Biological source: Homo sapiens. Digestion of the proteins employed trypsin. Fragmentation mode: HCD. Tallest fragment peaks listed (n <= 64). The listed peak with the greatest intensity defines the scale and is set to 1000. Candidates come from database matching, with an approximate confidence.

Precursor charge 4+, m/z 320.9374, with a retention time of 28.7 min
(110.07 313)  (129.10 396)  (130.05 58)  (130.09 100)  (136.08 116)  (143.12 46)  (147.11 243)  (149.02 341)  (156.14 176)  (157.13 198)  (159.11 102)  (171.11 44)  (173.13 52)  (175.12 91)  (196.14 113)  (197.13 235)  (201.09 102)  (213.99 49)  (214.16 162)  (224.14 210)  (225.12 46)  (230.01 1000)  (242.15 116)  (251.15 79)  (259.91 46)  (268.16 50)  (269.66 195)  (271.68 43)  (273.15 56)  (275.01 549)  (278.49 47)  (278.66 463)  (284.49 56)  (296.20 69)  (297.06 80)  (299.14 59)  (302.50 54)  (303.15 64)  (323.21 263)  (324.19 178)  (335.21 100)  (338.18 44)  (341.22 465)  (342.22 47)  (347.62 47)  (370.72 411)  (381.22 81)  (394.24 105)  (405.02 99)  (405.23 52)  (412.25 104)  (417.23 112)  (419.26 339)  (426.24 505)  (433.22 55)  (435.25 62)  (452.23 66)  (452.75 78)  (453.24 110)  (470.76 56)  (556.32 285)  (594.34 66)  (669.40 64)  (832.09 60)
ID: QLVAEAIHSGKK 0.99
Modifications: none
Taxon: Homo sapiens
Measured neutral mass: 1279.720 Da
Residues whose order the peaks leave open: Q1-L2, S9-K11
Labelled peaks:
147.11,y1
419.26,y4
556.32,y5
278.66,y5++
669.40,y6
335.21,y6++
370.72,y7++
435.25,y8++
470.76,y9++
242.15,b2
341.22,b3
412.25,b4
129.10,y1-H2O
130.09,y1-NH3
269.66,y5-H2O++
426.24,y8-H2O++
224.14,b2-H2O
225.12,b2-NH3
323.21,b3-H2O
324.19,b3-NH3
394.24,b4-H2O
214.16,a2
143.12,int VA-CO
171.11,int VA
201.09,int AE
251.15,int IH
273.15,int SGK
338.18,int IHS
110.07,imm. H